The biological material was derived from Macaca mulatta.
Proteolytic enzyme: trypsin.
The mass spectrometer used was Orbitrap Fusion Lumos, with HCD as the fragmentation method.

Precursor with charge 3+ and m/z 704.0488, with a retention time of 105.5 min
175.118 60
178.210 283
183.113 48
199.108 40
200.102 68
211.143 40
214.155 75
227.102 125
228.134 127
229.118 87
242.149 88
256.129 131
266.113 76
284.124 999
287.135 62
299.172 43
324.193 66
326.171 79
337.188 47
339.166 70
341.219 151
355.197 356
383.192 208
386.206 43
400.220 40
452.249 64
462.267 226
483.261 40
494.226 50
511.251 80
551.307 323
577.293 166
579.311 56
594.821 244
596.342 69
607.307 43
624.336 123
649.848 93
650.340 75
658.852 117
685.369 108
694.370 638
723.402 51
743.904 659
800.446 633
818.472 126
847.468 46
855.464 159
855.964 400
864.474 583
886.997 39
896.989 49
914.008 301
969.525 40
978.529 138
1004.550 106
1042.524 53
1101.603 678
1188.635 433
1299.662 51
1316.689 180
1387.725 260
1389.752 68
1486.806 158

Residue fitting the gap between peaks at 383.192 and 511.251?
Subtraction gives 128.059, which matches the residue mass of glutamine (Q) (128.059).

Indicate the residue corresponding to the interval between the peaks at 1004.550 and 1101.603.
The distance between the peaks is 97.053, which fits the residue mass of proline (P), 97.053.

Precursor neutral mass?
2109.125 Da, where the mass equals 3 times (m/z − 1.00728).

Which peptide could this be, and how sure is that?
GPEVQLVAQSPWLKDSLSR
Assignment confidence: 0.99
Competing matches: n/a

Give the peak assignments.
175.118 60 y1
178.210 283 unassigned
183.113 48 unassigned
199.108 40 int(PE-28)
200.102 68 int(AQ)
211.143 40 unassigned
214.155 75 int(QL-28)
227.102 125 int(PE)
228.134 127 int(VQ)
229.118 87 int(EV)
242.149 88 int(QL)
256.129 131 a3
266.113 76 b3-18
284.124 999 b3
287.135 62 int(AQS)
299.172 43 int(VAQ)
324.193 66 unassigned
326.171 79 int(PEV)
337.188 47 unassigned
339.166 70 unassigned
341.219 151 int(VQL)
355.197 356 a4
383.192 208 b4
386.206 43 int(VAQS)
400.220 40 unassigned
452.249 64 unassigned
462.267 226 y4
483.261 40 unassigned
494.226 50 b5-17
511.251 80 b5
551.307 323 y9^2+
577.293 166 y5
579.311 56 unassigned
594.821 244 y10^2+
596.342 69 a6
607.307 43 b6-17
624.336 123 b6
649.848 93 y11-18^2+
650.340 75 y11-17^2+
658.852 117 y11^2+
685.369 108 y12-18^2+
694.370 638 y12^2+
723.402 51 b7
743.904 659 y13^2+
800.446 633 y14^2+
818.472 126 y7
847.468 46 unassigned
855.464 159 y15-18^2+
855.964 400 y15-17^2+
864.474 583 y15^2+
886.997 39 unassigned
896.989 49 unassigned
914.008 301 y16^2+
969.525 40 y17-18^2+
978.529 138 y17^2+
1004.550 106 y8
1042.524 53 unassigned
1101.603 678 y9
1188.635 433 y10
1299.662 51 y11-17
1316.689 180 y11
1387.725 260 y12
1389.752 68 unassigned
1486.806 158 y13